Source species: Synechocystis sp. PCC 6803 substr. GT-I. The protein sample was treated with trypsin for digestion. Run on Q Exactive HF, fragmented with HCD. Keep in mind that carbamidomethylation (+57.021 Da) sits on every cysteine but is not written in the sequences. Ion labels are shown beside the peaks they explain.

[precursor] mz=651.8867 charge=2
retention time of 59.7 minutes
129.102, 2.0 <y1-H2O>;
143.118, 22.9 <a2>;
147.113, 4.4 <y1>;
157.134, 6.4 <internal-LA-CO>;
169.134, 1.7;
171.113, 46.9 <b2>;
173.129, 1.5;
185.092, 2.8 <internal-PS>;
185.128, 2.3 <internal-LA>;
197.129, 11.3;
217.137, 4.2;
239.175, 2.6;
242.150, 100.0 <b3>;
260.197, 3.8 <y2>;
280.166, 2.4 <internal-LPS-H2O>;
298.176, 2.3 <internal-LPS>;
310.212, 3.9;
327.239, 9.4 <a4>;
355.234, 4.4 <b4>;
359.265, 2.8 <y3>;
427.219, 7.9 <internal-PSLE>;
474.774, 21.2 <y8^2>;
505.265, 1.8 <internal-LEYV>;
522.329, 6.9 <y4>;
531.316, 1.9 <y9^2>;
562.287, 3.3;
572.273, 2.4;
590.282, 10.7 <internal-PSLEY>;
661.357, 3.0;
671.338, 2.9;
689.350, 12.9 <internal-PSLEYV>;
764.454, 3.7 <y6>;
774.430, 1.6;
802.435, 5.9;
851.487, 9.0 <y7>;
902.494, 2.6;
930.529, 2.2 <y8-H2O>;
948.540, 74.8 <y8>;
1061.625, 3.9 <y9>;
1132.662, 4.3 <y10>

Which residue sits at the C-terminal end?
Lysine, symbol K.

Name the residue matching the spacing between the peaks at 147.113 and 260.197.
Peak-to-peak difference 113.084; matches leucine or isoleucine (L/I), residue mass 113.084.

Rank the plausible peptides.
GLALPSLEYVLK
Probability correct: 99%
Could also be: none close

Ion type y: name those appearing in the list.
y1, y2, y3, y4, y6, y7, y8, y9 and y10.